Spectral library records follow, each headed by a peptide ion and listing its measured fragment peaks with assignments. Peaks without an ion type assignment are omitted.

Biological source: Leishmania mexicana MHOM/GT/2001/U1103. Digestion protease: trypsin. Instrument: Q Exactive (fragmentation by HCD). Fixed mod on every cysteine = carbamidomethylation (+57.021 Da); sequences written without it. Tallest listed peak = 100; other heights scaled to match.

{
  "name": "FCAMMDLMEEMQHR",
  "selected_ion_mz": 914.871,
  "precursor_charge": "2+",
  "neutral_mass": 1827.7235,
  "productMz": [203.086, 204.080, 229.118, 232.075, 247.075, 259.091, 263.087, 280.112, 295.150, 308.106, 312.179, 360.157, 363.115, 378.115, 379.143, 390.130, 440.235, 449.152, 510.182, 554.253, 571.276, 683.292, 700.322, 829.364, 943.371, 960.402, 1056.460, 1073.485, 1171.486, 1188.516, 1301.555, 1302.528, 1319.556, 1450.594, 1521.633],
  "int": [5, 15, 4, 24, 10, 3, 4, 16, 15, 72, 19, 5, 34, 15, 100, 5, 12, 6, 4, 4, 41, 10, 41, 51, 5, 75, 5, 96, 11, 82, 4, 6, 81, 52, 62],
  "ann": ["AM internal", "CA-28 internal", "DL internal", "CA internal", "MD internal", "EE internal", "MM internal", "a_2", "y_2-17", "b_2", "y_2", "MDL internal", "CAM internal", "MMD internal", "b_3", "MEE internal", "y_3", "AMMD internal", "b_4", "y_4-17", "y_4", "y_5-17", "y_5", "y_6", "y_7-17", "y_7", "y_8-17", "y_8", "y_9-17", "y_9", "y_10-18", "y_10-17", "y_10", "y_11", "y_12"]
}
How sure: near certain

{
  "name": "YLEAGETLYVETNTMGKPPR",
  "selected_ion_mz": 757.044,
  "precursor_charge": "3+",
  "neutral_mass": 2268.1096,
  "productMz": [249.160, 270.108, 272.170, 277.154, 288.119, 312.155, 330.166, 352.196, 369.223, 444.208, 554.343, 685.381, 786.432, 900.470, 1001.518, 1130.564, 1229.632, 1392.696, 1505.762],
  "int": [100, 14, 9, 33, 11, 11, 13, 10, 58, 9, 14, 10, 11, 17, 37, 45, 49, 47, 8],
  "ann": ["y_4^2", "GET-18 internal", "y_2", "b_2", "GET internal", "VET-18 internal", "VET internal", "y_3-17", "y_3", "VETN internal", "y_5", "y_6", "y_7", "y_8", "y_9", "y_10", "y_11", "y_12", "y_13"]
}
How sure: near certain

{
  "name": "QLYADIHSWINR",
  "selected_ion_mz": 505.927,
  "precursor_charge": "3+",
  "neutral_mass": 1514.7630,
  "productMz": [214.155, 224.139, 242.149, 272.137, 289.161, 350.134, 387.204, 397.706, 406.711, 458.239, 573.265, 588.324, 657.342, 658.333, 675.357, 812.416, 1040.522],
  "int": [15, 20, 3, 15, 9, 21, 7, 3, 9, 4, 37, 28, 4, 3, 100, 40, 4],
  "ann": ["a_2", "b_2-18", "b_2", "y_2-17", "y_2", "YAD internal", "b_3-18", "y_6-18^2", "y_6^2", "b_4-18", "b_5-18", "y_4", "y_5-18", "y_5-17", "y_5", "y_6", "y_8"]
}
How sure: near certain

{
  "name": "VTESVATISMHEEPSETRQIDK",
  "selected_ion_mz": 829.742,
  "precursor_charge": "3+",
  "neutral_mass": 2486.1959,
  "productMz": [183.113, 199.071, 201.123, 203.103, 217.082, 231.098, 267.110, 272.162, 300.119, 312.156, 318.129, 378.143, 396.154, 399.189, 417.201, 485.180, 734.865, 760.434, 843.896, 900.431, 950.960, 951.468, 977.976, 986.481, 1055.553, 1073.558, 1079.541, 1202.602, 1331.647, 1468.706, 1599.759, 1686.787],
  "int": [47, 15, 41, 16, 7, 33, 16, 15, 32, 26, 26, 13, 16, 40, 16, 13, 15, 28, 15, 8, 8, 16, 7, 24, 15, 100, 17, 56, 51, 35, 14, 23],
  "ann": ["b_2-18", "ES-18 internal", "b_2", "TE-28 internal", "ES internal", "TE internal", "HE internal", "VAT internal", "TES-18 internal", "b_3-18", "TES internal", "HEE-18 internal", "HEE internal", "b_4-18", "b_4", "SMHE internal", "y_12^2", "y_6", "y_14^2", "y_15^2", "y_16^2", "y_16^2 iso1", "y_17-17^2", "y_17^2", "y_9-18", "y_9", "y_19^2", "y_10", "y_11", "y_12", "y_13", "y_14"]
}
How sure: near certain